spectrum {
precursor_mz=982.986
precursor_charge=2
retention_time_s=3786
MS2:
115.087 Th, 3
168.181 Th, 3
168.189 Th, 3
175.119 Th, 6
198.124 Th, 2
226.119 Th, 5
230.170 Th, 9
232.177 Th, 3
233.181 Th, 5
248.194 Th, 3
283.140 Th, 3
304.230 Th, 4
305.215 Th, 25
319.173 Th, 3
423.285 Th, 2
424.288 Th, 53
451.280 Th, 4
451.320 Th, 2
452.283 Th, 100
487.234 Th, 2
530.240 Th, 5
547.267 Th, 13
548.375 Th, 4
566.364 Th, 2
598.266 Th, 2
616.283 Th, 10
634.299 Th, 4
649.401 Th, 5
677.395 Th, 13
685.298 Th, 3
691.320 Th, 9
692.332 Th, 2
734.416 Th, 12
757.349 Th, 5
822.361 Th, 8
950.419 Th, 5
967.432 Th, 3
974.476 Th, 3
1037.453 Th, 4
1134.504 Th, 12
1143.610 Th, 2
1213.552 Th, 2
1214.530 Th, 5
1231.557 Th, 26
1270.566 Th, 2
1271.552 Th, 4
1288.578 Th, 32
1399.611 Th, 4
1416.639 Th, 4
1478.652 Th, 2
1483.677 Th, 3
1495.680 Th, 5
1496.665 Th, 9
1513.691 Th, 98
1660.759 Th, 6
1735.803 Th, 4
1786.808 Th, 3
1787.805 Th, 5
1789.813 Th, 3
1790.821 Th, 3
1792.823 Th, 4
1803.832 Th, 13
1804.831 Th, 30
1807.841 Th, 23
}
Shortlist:
1. (tmtpro)-FPQGPPSQMGSPMGSR (0.99)
Modified residues: a TMTpro tag on the N-terminus; Formula: C78[13C]7H134N22[15N]2O25S2; Intensity explained: 76%; Backbone bonds with an ion: 13 of 15; Source protein: Paraspeckle component 1 (PSPC1, Q8WXF1); Species: Homo sapiens; Measured neutral mass: 1963.957 Da
Peak annotations: 175.119 is y1; 198.124 is internal-PQ-CO; 226.119 is internal-PQ; 283.140 is internal-PQG; 305.215 is tag ion; 319.173 is y3; 424.288 is a1; 452.283 is b1; 530.240 is y5-NH3; 547.267 is y5; 598.266 is internal-PPSQMG; 616.283 is y12++; 634.299 is y6; 649.401 is a3; 677.395 is b3; 691.320 is y7; 734.416 is b4; 757.349 is y15++; 822.361 is y8; 950.419 is y9; 974.476 is precursor-NH3++; 1037.453 is y10; 1134.504 is y11; 1143.610 is b8; 1213.552 is y12-H2O; 1214.530 is y12-NH3; 1231.557 is y12; 1270.566 is y13-H2O; 1271.552 is y13-NH3; 1288.578 is y13; 1399.611 is y14-NH3; 1416.639 is y14; 1495.680 is y15-H2O; 1496.665 is y15-NH3; 1513.691 is y15

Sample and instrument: Recorded for this sample: organism: Homo sapiens; influenza A virus; strain: A549; material: cells; fraction: F13. Proteins were proteolysed with trypsin. The spectra were recorded with HCD fragmentation.